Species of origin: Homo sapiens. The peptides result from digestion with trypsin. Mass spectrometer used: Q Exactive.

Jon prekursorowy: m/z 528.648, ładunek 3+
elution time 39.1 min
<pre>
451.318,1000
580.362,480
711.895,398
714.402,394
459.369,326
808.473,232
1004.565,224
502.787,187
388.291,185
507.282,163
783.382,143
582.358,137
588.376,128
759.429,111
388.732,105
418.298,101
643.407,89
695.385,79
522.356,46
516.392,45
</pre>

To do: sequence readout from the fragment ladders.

The neutral mass calculated from the precursor m/z 528.648 and charge 3+ is 1582.922 Da.

y series, C-terminal residue first, counted from water plus a proton (19.018):
y1 451.318: +432.300 = K(+304.21)
y2 580.362: +129.044 = E
y3 695.385: +115.023 = D
y4 808.473: +113.088 = L/I
The last y ion falls 775.46 short of MH+, which corresponds to unidentified residues

b series read N-terminus first; origin at a proton (1.007):
b1 418.298: +417.291 = L/I with the terminal +304.21
b ion 1004.565: +586.267 = unidentified residues
From the final b ion to the whole peptide (MH+ minus water): 561.35 = a gap that may be E + K(+304.21) (this step gives no order)

The complement of y 808.473 lies 358.17 from b 418.298: unidentified residues

Sequence with mass gaps: [TMTpro]-L(358.17 Da)LDEK[TMTpro]. L is written for L/I.

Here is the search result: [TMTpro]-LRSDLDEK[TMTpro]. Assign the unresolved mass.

358.17 = RSD (calculated 358.160)
Peptide mass: 1582.918 Da (calculated).

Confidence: high
Fragment annotation: y1 451.318 | y2 580.362 | y3 695.385 | y4 808.473 | b1 418.298 | b4++ 388.732 | b6 1004.565 | b6++ 502.787 | b4-NH3 759.429